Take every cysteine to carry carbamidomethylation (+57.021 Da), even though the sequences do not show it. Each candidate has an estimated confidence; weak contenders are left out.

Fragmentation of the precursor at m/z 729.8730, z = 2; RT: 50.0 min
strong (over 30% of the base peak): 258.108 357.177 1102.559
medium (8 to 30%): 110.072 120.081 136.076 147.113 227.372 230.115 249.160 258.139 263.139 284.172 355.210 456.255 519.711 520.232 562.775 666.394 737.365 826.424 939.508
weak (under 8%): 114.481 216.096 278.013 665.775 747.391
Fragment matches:
y1 +K	147.113
y2 +H	284.172
y3 +A	355.210
y4 +T	456.255
y6 +PL	666.394
y7 +C	826.424
y8 +L	939.508
b3 +[Formyl]-TGA	258.108
b4 +V	357.177
a3	230.115
internal-VY	263.139
imm(H)	110.072
imm(Y)	136.076
Shortlist: {"[Formyl]-TGAVYLCPLTAHK": 0.90}
PTMs: formylation on the N-terminus; Formula: C65H103N17O19S; Error: -1.5 ppm; Explained intensity: 69%; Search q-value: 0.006; Species: Homo sapiens; Neutral mass: 1457.731 Da; Residues whose order the peaks leave open: T1-A3, P8-L9

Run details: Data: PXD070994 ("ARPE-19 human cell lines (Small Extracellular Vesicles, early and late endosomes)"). Organism(s): Homo sapiens. The sample: strain: ARPE-19; material: small extracellular vesicles. Proteins were subjected to digestion with trypsin. Spectra from Q Exactive HF.